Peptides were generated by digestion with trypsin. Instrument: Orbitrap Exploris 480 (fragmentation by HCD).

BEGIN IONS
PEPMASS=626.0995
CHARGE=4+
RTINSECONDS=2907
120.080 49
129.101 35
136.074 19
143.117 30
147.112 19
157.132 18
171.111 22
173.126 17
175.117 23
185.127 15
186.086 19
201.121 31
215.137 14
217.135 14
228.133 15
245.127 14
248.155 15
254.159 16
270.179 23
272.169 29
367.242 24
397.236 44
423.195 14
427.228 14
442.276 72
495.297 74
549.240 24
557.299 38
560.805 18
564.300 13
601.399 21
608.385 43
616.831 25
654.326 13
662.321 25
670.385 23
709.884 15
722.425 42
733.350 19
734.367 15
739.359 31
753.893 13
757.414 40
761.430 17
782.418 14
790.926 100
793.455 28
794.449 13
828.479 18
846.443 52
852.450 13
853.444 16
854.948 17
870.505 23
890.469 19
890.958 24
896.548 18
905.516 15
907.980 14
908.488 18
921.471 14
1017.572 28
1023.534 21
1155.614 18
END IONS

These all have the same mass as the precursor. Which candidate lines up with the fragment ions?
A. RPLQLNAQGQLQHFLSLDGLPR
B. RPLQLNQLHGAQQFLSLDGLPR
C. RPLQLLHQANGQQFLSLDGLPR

RPLQLNAQGQLQHFLSLDGLPR, listed as A. b and y ions matched in the spectrum: 20 for A, 16 for B and 15 for C.

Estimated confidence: 0.99
What each peak is: 175.117 [y1 +R], 272.169 [y2 +P], 442.276 [y4 +GL], 557.299 [y5 +D], 670.385 [y6 +L], 757.414 [y7 +S], 870.505 [y8 +L], 1017.572 [y9 +F], 790.926 [y14++], 854.948 [y15++ +Q], 890.469 [y16++ +A], 782.418 [y21+++], 254.159 [b2 +RP], 367.242 [b3 +L], 495.297 [b4 +Q], 248.155 [b4++], 608.385 [b5 +L], 722.425 [b6 +N], 793.455 [b7 +A], 397.236 [b7++], 753.893 [y13-NH3++], 846.443 [y15-NH3++], 907.980 [b16-NH3++], 1155.614 [b21-NH3++], 143.117 [internal GL-CO], 171.111 [internal GL], 173.126 [internal LS-CO], 186.086 [internal NA], 201.121 [internal LS], 228.133 [internal LN], 427.228 [internal QLNA], 120.080 [imm(F)], 908.488 [b16-NH3++ isotope]